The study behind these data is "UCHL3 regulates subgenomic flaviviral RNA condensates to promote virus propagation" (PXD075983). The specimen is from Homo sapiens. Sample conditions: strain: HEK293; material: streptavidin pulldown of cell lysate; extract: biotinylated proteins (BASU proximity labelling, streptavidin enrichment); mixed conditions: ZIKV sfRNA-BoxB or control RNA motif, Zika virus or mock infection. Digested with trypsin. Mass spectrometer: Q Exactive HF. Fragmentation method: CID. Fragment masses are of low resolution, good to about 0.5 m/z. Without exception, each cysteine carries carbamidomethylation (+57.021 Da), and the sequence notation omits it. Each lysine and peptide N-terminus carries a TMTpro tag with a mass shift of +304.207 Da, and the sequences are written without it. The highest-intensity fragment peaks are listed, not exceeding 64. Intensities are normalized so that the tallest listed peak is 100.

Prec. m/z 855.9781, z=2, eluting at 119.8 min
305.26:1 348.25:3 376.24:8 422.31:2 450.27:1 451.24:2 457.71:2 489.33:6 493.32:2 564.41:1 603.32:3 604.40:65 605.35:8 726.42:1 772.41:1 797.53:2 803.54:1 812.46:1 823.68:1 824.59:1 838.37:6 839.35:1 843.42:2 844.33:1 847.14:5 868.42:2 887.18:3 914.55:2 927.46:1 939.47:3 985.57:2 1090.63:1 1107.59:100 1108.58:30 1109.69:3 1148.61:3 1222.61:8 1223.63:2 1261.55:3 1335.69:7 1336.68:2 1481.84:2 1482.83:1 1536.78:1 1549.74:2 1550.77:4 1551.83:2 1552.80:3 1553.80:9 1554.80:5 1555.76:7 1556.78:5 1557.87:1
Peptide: ALDPAAAAYLFQR - very strong
Modified residues: only the fixed ones
Molecular formula: C73[13C]7H124N18[15N]2O21
Share of listed intensity explained: 76%
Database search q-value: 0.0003
Protein: Nuclear receptor corepressor 1 (NCOR1, O75376)
Precursor neutral mass: 1709.942 Da
Order not shown by the fragments: P4-A5, F11-Q12
Interpreted peaks: 348.25 = a1, 376.24 = b1, 450.27 = y3, 489.33 = b2, 604.40 = b3, 605.35 = b3 M+1, 726.42 = y5, 772.41 = b5, 847.14 = parent-18^2, 868.42 = y7, 914.55 = b7, 939.47 = y8, 985.57 = b8, 1107.59 = y10, 1108.58 = y10 M+1, 1148.61 = b9, 1222.61 = y11, 1223.63 = y11 M+1, 1335.69 = y12, 1336.68 = y12 M+1, 1536.78 = b12